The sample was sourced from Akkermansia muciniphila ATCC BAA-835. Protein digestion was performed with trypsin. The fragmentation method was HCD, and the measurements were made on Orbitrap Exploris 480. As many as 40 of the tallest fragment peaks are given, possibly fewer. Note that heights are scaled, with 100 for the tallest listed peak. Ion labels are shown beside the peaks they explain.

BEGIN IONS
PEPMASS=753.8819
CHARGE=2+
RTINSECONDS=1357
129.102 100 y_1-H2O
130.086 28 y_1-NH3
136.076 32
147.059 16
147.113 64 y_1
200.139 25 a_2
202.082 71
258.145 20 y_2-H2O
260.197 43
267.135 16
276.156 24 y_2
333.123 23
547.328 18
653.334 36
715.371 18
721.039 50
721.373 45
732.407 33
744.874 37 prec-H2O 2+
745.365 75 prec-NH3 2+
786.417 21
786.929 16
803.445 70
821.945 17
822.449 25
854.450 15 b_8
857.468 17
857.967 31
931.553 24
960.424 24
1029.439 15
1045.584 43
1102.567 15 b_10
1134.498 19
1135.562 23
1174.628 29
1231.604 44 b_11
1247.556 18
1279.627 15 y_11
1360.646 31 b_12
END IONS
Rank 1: NLNGLRGEFTEEK
Match probability: 0.90
Modified residues: none
Elemental formula: C64H103N19O23
Calculated monoisotopic mass: 1505.7474 Da
Error: +1.2 ppm
Intensity explained: 38%
Backbone bonds with an ion: 5 of 12
Protein match: Uncharacterized protein (Amuc_1229, B2URG9)
Position in protein: 41-53
Taxon: Akkermansia muciniphila
Residues the ladder does not order: N1-L2, N3-E8, F9-T10